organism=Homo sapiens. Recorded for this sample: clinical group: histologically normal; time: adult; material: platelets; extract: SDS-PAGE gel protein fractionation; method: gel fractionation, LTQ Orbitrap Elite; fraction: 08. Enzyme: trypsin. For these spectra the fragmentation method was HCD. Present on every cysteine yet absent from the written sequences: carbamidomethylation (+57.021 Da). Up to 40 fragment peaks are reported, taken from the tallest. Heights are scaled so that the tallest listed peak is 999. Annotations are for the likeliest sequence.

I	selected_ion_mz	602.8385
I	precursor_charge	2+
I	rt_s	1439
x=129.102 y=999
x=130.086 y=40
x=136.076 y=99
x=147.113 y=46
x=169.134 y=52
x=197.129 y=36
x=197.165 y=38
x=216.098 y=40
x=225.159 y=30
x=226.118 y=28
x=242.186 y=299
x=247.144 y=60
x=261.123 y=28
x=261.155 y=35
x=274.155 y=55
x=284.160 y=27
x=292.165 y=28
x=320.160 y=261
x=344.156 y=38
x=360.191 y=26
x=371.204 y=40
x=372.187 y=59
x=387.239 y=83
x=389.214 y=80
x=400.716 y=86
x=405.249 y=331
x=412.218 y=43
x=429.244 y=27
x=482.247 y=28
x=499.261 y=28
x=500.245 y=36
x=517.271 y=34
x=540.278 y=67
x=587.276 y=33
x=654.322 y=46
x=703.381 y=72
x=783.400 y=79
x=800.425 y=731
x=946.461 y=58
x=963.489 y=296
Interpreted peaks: 129.102 y1-H2O | 130.086 y1-NH3 | 136.076 imm. Y | 147.113 y1 | 169.134 int. PV-CO | 197.129 int. PV | 216.098 int. SQ | 225.159 b2-NH3 | 242.186 b2 | 261.123 int. YP | 261.155 y2 | 284.160 int. PVS | 292.165 int. KY | 344.156 int. SQQ | 360.191 int. YPV | 371.204 y3-H2O | 372.187 y3-NH3 | 387.239 b3-H2O | 389.214 y3 | 400.716 y7^2 | 405.249 b3 | 412.218 int. PVSQ | 482.247 y8^2 | 499.261 y4-H2O | 500.245 y4-NH3 | 517.271 y4 | 540.278 int. PVSQQ | 587.276 y5-NH3 | 654.322 int. PVSQQN | 783.400 y7-NH3 | 800.425 y7 | 946.461 y8-NH3 | 963.489 y8
Putative IDs:
1. LKYPVSQQNK (almost certain)
Formula: C54H89N15O16 | Monoisotopic mass: 1203.6612 Da | Explained intensity: 88% | Bond coverage: 6 of 9 | Protein match: Tyrosine-protein kinase BTK (BTK, Q06187) | Neutral mass: 1203.662 Da